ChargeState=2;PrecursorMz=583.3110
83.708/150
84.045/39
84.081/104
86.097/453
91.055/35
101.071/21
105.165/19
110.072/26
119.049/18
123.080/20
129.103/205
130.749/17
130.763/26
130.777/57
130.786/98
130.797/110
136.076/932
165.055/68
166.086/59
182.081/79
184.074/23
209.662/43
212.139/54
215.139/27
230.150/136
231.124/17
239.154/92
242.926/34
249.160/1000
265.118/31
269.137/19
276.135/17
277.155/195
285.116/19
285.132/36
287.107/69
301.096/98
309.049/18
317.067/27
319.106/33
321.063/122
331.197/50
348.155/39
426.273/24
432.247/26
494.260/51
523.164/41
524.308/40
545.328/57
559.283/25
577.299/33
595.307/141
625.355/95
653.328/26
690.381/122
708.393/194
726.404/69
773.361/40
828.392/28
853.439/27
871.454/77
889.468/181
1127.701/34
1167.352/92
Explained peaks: 182.081 -> y1 +Y, 524.308 -> y4 +KTL, 625.355 -> y5 +T, 726.404 -> y6 +T, 889.468 -> y7 +Y, 277.155 -> b2 +YI, 871.454 -> b7, 708.393 -> y6-H2O, 853.439 -> b7-H2O, 249.160 -> a2, 212.139 -> internal-TK-H2O, 215.139 -> internal-TL, 230.150 -> internal-TK, 265.118 -> internal-YT, 331.197 -> internal-TTK, 432.247 -> internal-TTKT, 494.260 -> internal-YTTK, 84.081 -> immonium K-NH3, 86.097 -> immonium L/I, 136.076 -> immonium Y
Match: YIYTTKTLY
Conf.: 99%
Mods: none
Error: +0.7 ppm
Cleavages seen: 6 of 8
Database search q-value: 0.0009
Protein: DNA-directed RNA polymerase III subunit RPC3 (POLR3C, Q9BUI4)
Residues: 91-99
Species: Homo sapiens
Observed mass: 1164.607 Da
Residues whose order the peaks leave open: Y1-I2, K6-T7

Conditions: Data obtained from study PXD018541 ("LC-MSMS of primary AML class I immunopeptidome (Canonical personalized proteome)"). The specimen is from Homo sapiens. Prep note: protease digestion skipped. Instrument = Q Exactive HF.